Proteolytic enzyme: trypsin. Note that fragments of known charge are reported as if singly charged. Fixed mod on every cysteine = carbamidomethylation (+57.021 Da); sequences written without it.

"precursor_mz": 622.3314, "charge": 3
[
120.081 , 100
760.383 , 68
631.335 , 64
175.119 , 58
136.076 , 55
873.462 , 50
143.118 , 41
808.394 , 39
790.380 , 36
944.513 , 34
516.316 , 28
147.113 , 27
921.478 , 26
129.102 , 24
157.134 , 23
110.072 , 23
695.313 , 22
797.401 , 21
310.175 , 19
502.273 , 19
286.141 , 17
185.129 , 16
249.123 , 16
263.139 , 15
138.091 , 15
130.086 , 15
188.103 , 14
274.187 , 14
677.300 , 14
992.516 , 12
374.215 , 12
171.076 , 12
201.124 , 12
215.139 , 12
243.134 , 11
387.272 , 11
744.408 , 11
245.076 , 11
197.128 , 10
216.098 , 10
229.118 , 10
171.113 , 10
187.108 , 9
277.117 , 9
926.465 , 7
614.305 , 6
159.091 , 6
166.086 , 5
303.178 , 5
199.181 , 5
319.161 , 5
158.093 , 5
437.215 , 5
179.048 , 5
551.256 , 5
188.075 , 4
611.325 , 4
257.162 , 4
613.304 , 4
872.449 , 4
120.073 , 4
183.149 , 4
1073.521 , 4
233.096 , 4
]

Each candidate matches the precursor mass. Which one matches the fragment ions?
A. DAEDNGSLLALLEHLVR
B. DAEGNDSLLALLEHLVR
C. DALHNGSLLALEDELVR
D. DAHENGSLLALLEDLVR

Answer C: DALHNGSLLALEDELVR. Matched b and y ions by option: 3 for A, 3 for B, 14 for C and 4 for D.

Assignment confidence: 99%
Identified fragments: [(110.072, "immonium H"), (157.134, "int. AL-28"), (158.093, "y(1)-17"), (175.119, "y(1)"), (185.129, "int. AL"), (201.124, "int. SL"), (215.139, "int. LE-28"), (243.134, "int. LE"), (245.076, "int. ED"), (257.162, "y(2)-17"), (274.187, "y(2)"), (387.272, "y(3)"), (437.215, "b(4)"), (516.316, "y(4)"), (551.256, "b(5)"), (614.305, "y(5)-17"), (631.335, "y(5)"), (677.300, "b(7)-18"), (695.313, "b(7)"), (760.383, "y(6)"), (790.380, "b(8)-18"), (808.394, "b(8)"), (873.462, "y(7)"), (921.478, "b(9)"), (944.513, "y(8)"), (992.516, "b(10)")]